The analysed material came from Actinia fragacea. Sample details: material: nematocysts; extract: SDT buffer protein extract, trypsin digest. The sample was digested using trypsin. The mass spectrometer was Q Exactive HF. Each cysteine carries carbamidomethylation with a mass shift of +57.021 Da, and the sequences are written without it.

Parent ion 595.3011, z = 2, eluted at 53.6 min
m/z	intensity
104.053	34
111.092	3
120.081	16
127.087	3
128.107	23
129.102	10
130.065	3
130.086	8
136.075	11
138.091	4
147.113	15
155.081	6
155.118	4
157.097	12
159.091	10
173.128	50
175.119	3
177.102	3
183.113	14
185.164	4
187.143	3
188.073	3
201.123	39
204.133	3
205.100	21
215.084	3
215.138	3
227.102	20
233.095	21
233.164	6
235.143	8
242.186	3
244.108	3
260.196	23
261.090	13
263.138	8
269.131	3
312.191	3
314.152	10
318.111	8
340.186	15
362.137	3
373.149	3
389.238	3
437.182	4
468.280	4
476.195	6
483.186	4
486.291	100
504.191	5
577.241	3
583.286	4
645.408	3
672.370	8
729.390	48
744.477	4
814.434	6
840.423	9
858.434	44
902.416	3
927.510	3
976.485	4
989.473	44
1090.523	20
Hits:
- VTMEGWPEIK (firm)
Mods: none
Precursor error: +2.3 ppm
Intensity explained: 77%
Cleavages seen: 9 of 9
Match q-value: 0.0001
Source protein: Hematopoietic prostaglandin D synthase-like isoform X1 (LOC116306881, A0A6P8J0A8)
Location: 34-43
Stretches of unproven order: none
Ions assigned: 104.05 (imm M); 129.10 (y1-H2O); 130.09 (y1-NH3); 147.11 (y1); 159.09 (imm W); 173.13 (a2); 183.11 (b2-H2O); 201.12 (b2); 205.10 (internal-TM-CO); 215.08 (internal-TM-H2O); 227.10 (internal-PE); 233.10 (internal-TM); 242.19 (y2-H2O); 244.11 (internal-GW); 260.20 (y2); 261.09 (internal-ME); 314.15 (b3-H2O); 318.11 (internal-MEG); 340.19 (internal-PEI); 362.14 (internal-TME); 373.15 (internal-EGW); 389.24 (y3); 468.28 (y4-H2O); 486.29 (y4); 504.19 (internal-MEGW); 672.37 (y5); 729.39 (y6); 840.42 (y7-H2O); 858.43 (y7); 989.47 (y8); 1090.52 (y9)